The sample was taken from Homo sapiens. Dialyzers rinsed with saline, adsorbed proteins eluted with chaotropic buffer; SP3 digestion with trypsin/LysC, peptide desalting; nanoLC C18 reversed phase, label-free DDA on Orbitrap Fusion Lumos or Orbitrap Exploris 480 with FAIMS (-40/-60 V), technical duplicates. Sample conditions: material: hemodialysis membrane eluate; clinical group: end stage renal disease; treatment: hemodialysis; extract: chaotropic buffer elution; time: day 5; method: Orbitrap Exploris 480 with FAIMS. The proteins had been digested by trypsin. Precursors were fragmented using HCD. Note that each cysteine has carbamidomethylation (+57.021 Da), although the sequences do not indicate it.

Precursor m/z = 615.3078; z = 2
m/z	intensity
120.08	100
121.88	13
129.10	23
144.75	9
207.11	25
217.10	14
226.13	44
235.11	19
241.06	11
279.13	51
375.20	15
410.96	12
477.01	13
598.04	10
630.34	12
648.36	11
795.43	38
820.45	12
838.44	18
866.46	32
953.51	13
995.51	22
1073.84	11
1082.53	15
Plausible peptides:
1. FSEAFETTLGK (confidence 99%)
Modifications: none
Monoisotopic mass: 1228.5976 Da
Error: +2.8 ppm
Bonds covered: 5 of 10
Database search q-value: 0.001
Protein match: Sushi, von Willebrand factor type A, EGF and pentraxin domain-containing protein 1 (SVEP1, Q4LDE5)
Protein positions: 818-828
Species: Homo sapiens
Observed mass: 1228.601 Da
Residues whose order the peaks leave open: E6-K11
Interpreted peaks:
648.36 → y6
795.43 → y7
866.46 → y8
995.51 → y9
1082.53 → y10
235.11 → b2
129.10 → y1-H2O
630.34 → y6-H2O
217.10 → b2-H2O
207.11 → a2
120.08 → F immonium